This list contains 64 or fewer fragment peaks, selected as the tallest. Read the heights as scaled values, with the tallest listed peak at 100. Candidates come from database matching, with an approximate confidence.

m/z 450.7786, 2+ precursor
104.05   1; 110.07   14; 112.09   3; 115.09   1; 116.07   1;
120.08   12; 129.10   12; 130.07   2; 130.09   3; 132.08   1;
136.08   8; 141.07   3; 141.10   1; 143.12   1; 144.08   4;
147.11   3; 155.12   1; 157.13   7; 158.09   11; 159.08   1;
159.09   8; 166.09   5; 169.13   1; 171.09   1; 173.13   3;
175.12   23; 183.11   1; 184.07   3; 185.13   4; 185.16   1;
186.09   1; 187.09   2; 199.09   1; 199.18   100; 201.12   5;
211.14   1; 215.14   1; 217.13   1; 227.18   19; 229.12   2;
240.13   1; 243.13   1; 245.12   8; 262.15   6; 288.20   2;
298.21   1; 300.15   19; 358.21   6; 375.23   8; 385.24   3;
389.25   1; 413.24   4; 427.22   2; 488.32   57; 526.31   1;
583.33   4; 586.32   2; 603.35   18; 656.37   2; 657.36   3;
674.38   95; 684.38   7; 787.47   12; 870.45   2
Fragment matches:
| m/z | ion |
|---|---|
| 175.12 | y1 +R |
| 262.15 | y2 +S |
| 375.23 | y3 +L |
| 488.32 | y4 +L |
| 603.35 | y5 +D |
| 674.38 | y6 +A |
| 787.47 | y7 +I |
| 227.18 | b2 +LI |
| 298.21 | b3 +A |
| 413.24 | b4 +D |
| 158.09 | y1-NH3 |
| 245.12 | y2-NH3 |
| 358.21 | y3-NH3 |
| 586.32 | y5-NH3 |
| 656.37 | y6-H2O |
| 657.36 | y6-NH3 |
| 199.18 | a2 |
| 385.24 | a4 |
| 157.13 | internal IA-CO |
| 173.13 | internal LS-CO |
| 183.11 | internal LS-H2O |
| 185.13 | internal IA |
| 201.12 | internal LS |
| 229.12 | internal DL |
| 300.15 | internal IAD |
| 112.09 | imm R-NH3 |
Call: LIADLLSR
Match confidence: very strong, 99%
Lower-ranked matches: -
Calculated mass: 899.5440 Da
Explained intensity: 78%
Species: Neurospora crassa
Measured neutral mass: 899.543 Da
Order not fixed by the main ion series: none

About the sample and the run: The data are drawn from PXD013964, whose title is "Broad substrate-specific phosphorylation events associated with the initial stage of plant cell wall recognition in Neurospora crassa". Derived from Neurospora crassa. Recorded for this sample: strain: FGSC 2489; genotype: wild type; medium: Vogel's salts, pre-grown on 2% sucrose; treatment: glucomannodextrins; dose: 2 mM; time: 2 minute. Protease used: trypsin. MS used: Q Exactive.